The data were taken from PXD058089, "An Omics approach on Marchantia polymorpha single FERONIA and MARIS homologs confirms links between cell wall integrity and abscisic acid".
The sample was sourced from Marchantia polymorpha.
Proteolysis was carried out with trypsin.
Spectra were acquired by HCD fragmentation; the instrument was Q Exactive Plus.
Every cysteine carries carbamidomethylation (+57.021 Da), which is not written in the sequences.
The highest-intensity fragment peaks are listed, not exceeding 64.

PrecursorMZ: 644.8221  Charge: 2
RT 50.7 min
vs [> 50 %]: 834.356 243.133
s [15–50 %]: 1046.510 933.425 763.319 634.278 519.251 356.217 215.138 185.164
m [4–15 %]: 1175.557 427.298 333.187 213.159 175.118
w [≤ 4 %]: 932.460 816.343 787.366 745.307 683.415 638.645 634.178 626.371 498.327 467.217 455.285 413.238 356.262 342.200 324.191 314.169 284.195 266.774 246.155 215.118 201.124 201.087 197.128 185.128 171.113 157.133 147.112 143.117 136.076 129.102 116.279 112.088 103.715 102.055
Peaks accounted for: 175.118 y1 +R, 246.155 y2 +A, 333.187 y3 +S, 519.251 y5 +GE, 634.278 y6 +D, 763.319 y7 +E, 834.356 y8 +A, 933.425 y9 +V, 467.217 y9²⁺, 1046.510 y10 +L, 1175.557 y11 +E, 243.133 b2 +LE, 356.217 b3 +L, 455.285 b4 +V, 745.307 y7-H2O, 816.343 y8-H2O, 215.138 a2, 143.117 internal-VA-CO, 171.113 internal-VA, 185.164 internal-LV-CO, 201.087 internal-AE, 213.159 internal-LV, 284.195 internal-LVA, 324.191 internal-ELV-H2O, 342.200 internal-ELV, 413.238 internal-ELVA, 102.055 imm(E), 112.088 imm(R-NH3)
Peptide call: LELVAEDGESAR
Estimated probability: 99%
Mods: none | Measured neutral mass: 1287.630 Da | Order not fixed by the main ion series: G8-E9